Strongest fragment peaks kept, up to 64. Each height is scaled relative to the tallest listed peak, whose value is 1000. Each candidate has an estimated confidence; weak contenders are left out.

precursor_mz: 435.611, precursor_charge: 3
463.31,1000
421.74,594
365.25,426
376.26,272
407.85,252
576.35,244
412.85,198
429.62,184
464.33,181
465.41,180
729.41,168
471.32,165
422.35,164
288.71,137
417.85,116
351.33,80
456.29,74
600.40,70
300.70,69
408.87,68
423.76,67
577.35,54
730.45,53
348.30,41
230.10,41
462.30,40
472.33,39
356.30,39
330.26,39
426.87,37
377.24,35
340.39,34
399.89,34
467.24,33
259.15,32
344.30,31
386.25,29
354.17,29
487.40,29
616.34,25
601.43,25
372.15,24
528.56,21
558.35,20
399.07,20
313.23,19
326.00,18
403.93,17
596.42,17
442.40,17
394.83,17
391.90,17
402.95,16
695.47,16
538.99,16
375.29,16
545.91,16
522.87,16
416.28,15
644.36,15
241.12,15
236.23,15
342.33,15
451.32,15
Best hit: LK[TMT6plex]EEISK[TMT6plex], secure
Intensity explained: 69%
Backbone bonds with an ion: 5 of 6
From protein: Stress-70 protein, mitochondrial (HSPA9, P38646)
Position in protein: 611-617
Neutral mass: 1303.811 Da
Residues the ladder does not order: L1-K2
Assignments: 288.71 [y3(2+)], 300.70 [b3(2+)], 365.25 [b4(2+)], 376.26 [y1], 377.24 [y1 13C], 412.85 [b5-H2O(2+)], 417.85 [y5(2+)], 421.74 [b5(2+)], 429.62 [p-H2O(3+)], 463.31 [y2], 464.33 [y2 13C], 471.32 [b2], 472.33 [b2 13C], 576.35 [y3], 577.35 [y3 13C], 600.40 [b3], 601.43 [b3 13C], 729.41 [b4], 730.45 [b4 13C]

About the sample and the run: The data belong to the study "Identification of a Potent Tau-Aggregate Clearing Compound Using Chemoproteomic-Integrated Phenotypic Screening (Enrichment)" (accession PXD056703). organism=Homo sapiens. The sample was digested using trypsin. Spectra from Orbitrap Fusion Lumos, fragmentation method CID. Fragment m/z values are accurate only to about 0.5.